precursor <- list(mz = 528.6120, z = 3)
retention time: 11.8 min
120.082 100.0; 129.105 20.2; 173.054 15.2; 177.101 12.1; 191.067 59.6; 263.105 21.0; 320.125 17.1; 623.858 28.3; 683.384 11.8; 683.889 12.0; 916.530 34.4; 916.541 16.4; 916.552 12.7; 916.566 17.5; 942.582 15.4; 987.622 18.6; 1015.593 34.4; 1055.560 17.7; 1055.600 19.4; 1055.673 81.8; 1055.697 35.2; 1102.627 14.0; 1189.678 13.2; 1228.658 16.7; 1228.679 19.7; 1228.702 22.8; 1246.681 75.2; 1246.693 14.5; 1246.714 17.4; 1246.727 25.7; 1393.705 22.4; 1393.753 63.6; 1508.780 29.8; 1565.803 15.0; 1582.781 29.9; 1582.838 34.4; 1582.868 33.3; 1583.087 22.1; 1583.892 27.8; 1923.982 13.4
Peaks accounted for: 120.082 (imm F), 173.054 (y2-18), 191.067 (y2), 320.125 (y3-18), 623.858 (b13^2), 916.541 (b9), 1015.593 (b10), 1102.627 (b11), 1189.678 (b12), 1228.679 (b13-18), 1246.693 (b13), 1393.753 (b14), 1508.780 (b15)
Best match: FSKLARAAAVSSGFDG - strong, 90%
Modifications: none; Molecular formula: C70H110N20O22; Calculated monoisotopic mass: 1582.8104 Da; Mass error: +2.4 ppm; Cleavages seen: 7 of 15; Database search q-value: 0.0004; Protein's organism: Homo sapiens; Neutral mass: 1582.814 Da; Residues the ladder does not order: F1-A9

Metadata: Material from Homo sapiens was analysed. The sample: run type: fraction series; strain: IHW09090; material: HLA-homozygous B lymphoblastoid cells; medium: RPMI with 15% fetal bovine serum and sodium pyruvate; extract: HLA-DQ-bound peptides (SPVL3 antibody affinity eluate); fraction: RP-HPLC fraction 20. Enzyme field: none; sample not digested. Acquisition was done on TripleTOF 5600.